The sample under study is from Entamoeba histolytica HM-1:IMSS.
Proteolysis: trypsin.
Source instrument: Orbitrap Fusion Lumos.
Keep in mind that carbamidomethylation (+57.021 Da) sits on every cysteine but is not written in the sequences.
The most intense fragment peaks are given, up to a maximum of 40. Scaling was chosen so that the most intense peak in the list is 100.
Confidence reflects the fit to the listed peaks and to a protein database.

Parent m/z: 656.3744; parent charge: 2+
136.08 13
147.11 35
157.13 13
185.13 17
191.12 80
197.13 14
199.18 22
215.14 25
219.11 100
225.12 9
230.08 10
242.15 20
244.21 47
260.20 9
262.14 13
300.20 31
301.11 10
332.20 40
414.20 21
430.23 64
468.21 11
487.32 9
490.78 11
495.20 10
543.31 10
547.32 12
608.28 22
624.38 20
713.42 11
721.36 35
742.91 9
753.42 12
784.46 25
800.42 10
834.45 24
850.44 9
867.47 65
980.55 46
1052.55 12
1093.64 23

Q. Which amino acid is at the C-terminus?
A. Residue: lysine (K).

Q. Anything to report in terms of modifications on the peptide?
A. Negative.

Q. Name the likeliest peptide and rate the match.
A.
#1 AFLINEHNLIK, probability 99%

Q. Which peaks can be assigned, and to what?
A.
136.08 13 ?
147.11 35 y1
157.13 13 ?
185.13 17 ?
191.12 80 a2
197.13 14 ?
199.18 22 ?
215.14 25 ?
219.11 100 b2
225.12 9 ?
230.08 10 ?
242.15 20 ?
244.21 47 ?
260.20 9 y2
262.14 13 ?
300.20 31 ?
301.11 10 ?
332.20 40 b3
414.20 21 ?
430.23 64 ?
468.21 11 ?
487.32 9 y4
490.78 11 y8++
495.20 10 int NEHN
543.31 10 ?
547.32 12 y9++
608.28 22 ?
624.38 20 y5
713.42 11 ?
721.36 35 ?
742.91 9 ?
753.42 12 y6
784.46 25 ?
800.42 10 ?
834.45 24 ?
850.44 9 y7-NH3
867.47 65 y7
980.55 46 y8
1052.55 12 b9
1093.64 23 y9
Another precursor seems to contribute: IANDIAAVIPADK (2+, m/z 655.87): 185.13 b2, 262.14 y2, 414.20 b4, 430.23 y4, 543.31 y5, 713.42 y7, 784.46 y8